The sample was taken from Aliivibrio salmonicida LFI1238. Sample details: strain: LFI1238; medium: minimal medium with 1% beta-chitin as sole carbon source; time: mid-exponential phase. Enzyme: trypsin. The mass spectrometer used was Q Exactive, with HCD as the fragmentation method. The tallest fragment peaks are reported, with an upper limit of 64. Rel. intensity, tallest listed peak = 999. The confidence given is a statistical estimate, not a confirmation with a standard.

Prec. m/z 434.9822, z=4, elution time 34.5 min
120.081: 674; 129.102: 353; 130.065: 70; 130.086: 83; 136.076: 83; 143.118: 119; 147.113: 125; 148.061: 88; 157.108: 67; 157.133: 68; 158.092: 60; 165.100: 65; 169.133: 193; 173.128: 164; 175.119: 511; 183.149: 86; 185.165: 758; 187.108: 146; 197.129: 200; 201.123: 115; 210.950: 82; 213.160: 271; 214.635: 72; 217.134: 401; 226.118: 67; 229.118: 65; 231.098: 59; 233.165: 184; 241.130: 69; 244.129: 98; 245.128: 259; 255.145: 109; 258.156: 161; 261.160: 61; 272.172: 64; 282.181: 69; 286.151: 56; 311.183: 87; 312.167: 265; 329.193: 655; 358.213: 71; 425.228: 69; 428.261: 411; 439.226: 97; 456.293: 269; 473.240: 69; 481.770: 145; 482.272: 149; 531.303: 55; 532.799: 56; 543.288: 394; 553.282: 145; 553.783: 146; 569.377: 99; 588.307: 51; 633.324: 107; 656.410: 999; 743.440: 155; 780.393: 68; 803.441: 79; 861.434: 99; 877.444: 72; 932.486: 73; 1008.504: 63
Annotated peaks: y1 (147.113) | y9 (877.444) | y9²⁺ (439.226) | y1-H2O (129.102) | y1-NH3 (130.086)
Suggested sequence: KESITTTVTVSGNGNTK (toss-up)